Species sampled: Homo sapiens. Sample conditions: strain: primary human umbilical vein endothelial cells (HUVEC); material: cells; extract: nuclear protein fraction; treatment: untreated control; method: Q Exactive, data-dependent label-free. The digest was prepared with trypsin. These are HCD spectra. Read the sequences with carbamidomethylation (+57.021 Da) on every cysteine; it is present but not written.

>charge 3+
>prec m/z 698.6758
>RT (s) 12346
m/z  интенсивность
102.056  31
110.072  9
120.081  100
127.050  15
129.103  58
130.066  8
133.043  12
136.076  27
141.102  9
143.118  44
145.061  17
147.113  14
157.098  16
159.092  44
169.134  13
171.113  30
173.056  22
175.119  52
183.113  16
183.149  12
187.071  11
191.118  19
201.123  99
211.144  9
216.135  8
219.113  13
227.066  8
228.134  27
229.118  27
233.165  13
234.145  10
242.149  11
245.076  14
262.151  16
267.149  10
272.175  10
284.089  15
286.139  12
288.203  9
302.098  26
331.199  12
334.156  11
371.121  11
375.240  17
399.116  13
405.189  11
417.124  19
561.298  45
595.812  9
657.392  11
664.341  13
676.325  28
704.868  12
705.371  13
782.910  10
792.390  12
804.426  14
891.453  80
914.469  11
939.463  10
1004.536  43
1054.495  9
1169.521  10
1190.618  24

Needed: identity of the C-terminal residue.
R, arginine.

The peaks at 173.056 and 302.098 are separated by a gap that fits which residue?
Peak-to-peak difference 129.042; matches glutamate (E), residue mass 129.043.

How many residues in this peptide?
Number of residues: 19.

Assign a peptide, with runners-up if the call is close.
1. N[+0.9840]GEDLGVAFWISKDSLADR, 99%

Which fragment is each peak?
175.119 is y1 +R; 561.298 is y5; 676.325 is y6 +D; 804.426 is y7 +K; 891.453 is y8 +S; 1004.536 is y9 +I; 1190.618 is y10 +W; 595.812 is y10++; 704.868 is y12++ +AF; 782.910 is y14++ +GV; 173.056 is b2 +N[+0.9840]G; 302.098 is b3 +E; 417.124 is b4 +D; 284.089 is b3-H2O; 399.116 is b4-H2O; 145.061 is a2; 129.103 is int(GV-CO); 143.118 is int(LG-CO); 157.098 is int(GV); 171.113 is int(LG); 183.113 is int(IS-H2O); 187.071 is int(GE); 191.118 is int(AF-CO); 201.123 is int(IS); 216.135 is int(SK); 219.113 is int(AF); 227.066 is int(ED-H2O); 228.134 is int(GVA); 229.118 is int(DL); 245.076 is int(ED); 286.139 is int(DLG); 334.156 is int(FW); 405.189 is int(AFW); 102.056 is imm(E); 120.081 is imm(F); 159.092 is imm(W); 705.371 is y12++ 13C

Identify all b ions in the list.
b2, b3 and b4.

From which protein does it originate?
Heterogeneous nuclear ribonucleoprotein U-like protein 2 (HNRNPUL2, Q1KMD3), residues 379 to 397.